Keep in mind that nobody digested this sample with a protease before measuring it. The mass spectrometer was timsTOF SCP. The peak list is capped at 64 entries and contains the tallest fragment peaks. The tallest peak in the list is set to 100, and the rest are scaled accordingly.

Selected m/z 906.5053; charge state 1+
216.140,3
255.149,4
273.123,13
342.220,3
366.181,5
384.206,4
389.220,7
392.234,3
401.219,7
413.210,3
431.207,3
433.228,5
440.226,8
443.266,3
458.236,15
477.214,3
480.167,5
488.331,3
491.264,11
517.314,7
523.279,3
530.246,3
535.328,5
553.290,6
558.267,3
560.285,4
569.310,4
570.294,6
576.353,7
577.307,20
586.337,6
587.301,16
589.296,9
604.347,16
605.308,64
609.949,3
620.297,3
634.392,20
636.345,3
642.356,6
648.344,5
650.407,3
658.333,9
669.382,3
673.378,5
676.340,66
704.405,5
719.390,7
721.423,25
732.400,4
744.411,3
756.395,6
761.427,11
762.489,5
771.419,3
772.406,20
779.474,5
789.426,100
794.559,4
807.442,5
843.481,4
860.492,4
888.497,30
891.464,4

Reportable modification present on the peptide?
No modification to report.

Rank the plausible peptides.
GQSKGFALV
P(correct): 0.99

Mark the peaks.
789.43  b8
676.34  b7
605.31  b6
888.50  p-H2O
721.42  y7
634.39  y6
772.41  b8-NH3
577.31  a6
587.30  b6-H2O
458.24  b5
273.12  b3
761.43  a8
658.33  b7-H2O
440.23  b5-H2O
389.22  internal-GFAL
401.22  b4
648.34  a7
704.41  y7-NH3
771.42  b8-H2O